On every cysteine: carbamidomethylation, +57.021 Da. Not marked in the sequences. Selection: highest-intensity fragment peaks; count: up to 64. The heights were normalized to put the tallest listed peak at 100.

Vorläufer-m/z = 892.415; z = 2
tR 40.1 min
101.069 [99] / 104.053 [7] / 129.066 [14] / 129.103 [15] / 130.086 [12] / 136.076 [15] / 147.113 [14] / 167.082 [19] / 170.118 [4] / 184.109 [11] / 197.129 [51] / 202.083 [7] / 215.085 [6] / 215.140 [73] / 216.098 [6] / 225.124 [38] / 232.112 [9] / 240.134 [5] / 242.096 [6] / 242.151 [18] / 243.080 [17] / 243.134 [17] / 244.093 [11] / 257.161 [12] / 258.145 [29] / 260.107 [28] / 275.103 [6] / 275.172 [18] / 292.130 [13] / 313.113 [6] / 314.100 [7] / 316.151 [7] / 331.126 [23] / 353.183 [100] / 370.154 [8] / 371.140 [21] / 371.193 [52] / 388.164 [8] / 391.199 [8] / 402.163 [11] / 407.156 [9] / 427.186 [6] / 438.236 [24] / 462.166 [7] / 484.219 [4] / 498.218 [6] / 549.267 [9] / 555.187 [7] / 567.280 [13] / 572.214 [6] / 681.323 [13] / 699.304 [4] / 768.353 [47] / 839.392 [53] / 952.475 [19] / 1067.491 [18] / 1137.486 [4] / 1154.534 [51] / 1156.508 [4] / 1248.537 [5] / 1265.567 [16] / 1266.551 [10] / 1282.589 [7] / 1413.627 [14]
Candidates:
- EIQMQSDIASNEYQK - 0.99
PTMs: none; Elemental formula: C74H118N20O29S; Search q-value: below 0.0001; Protein match: S46 family peptidase (FUT82_12200, A0A0B7GRI3); Position in protein: 47-61; Precursor neutral mass: 1782.815 Da; Stretches of unproven order: E1-I2, S6-D7
Peaks accounted for: 353.18: b3-18 | 215.14: a2 | 839.39: y7 | 371.19: b3 | 1154.53: y10 | 768.35: y6 | 225.12: b2-18 | 258.15: y2-17 | 260.11: int QM | 438.24: y3 | 331.13: int QSD | 952.48: y8 | 242.15: int IQ | 275.17: y2 | 243.13: b2 | 1265.57: y11-17 | 136.08: imm. Y | 129.10: y1-18 | 147.11: y1 | 1413.63: y12 | 681.32: y5 | 567.28: y4 | 292.13: int YQ | 257.16: y2-18 | 130.09: y1-17 | 244.09: int NE | 402.16: int ASNE | 549.27: y4-18 | 232.11: int QM-28 | 407.16: int NEY | 388.16: int QMQ | 316.15: int SDI | 462.17: int MQSD | 1282.59: y11 | 104.05: imm. M | 202.08: int SN | 313.11: int QSD-18 | 216.10: int QS | 484.22: b4-18

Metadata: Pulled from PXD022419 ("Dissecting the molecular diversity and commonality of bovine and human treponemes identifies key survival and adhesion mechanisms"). The sample: material: cell pellet. Proteins were digested with trypsin. Instrument | Q Exactive.